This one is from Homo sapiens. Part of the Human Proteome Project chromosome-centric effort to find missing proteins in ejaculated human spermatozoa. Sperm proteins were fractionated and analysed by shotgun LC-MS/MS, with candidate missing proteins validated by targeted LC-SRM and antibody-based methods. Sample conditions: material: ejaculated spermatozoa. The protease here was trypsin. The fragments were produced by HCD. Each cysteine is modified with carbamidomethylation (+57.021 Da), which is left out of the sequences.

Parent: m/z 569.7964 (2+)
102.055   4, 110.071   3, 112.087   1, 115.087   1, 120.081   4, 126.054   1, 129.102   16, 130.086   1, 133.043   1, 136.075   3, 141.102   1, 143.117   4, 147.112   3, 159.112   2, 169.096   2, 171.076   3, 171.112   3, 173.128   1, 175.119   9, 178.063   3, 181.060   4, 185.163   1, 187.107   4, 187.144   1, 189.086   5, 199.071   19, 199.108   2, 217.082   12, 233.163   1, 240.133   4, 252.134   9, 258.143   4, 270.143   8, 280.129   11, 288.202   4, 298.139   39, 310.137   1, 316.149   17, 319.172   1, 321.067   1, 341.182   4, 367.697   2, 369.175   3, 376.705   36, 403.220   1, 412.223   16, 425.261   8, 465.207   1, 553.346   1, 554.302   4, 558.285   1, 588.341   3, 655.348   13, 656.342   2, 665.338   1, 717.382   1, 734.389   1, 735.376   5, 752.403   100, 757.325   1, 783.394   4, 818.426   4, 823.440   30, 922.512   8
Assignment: ESVAPTEHLR
Confidence in the match: very strong
Formula: C48H79N15O17; Theoretical neutral mass: 1137.5778 Da; Error: +0.4 ppm; Precursor neutral mass: 1137.578 Da
Fragment annotation:
752.403  y6
298.139  b3-18
376.705  y6^2+
823.440  y7
199.071  b2-18
316.149  b3
412.223  y7^2+
655.348  y5
217.082  b2
175.119  y1
252.134  internal APT-18
922.512  y8
425.261  y3
270.143  internal APT
735.376  y6-17
189.086  a2
554.302  y4
102.055  a1
187.107  internal SV
240.133  internal SVA-18
143.117  internal VA-28
258.143  internal SVA
288.202  y2
110.071  imm. H
369.175  b4-18
171.112  internal VA
159.112  internal SV-28
367.697  y6-18^2+
169.096  internal AP
199.108  internal PT
141.102  internal AP-28
403.220  y7-18^2+
465.207  internal PTEH
319.172  y5-18^2+
734.389  y6-18
112.087  imm. R-17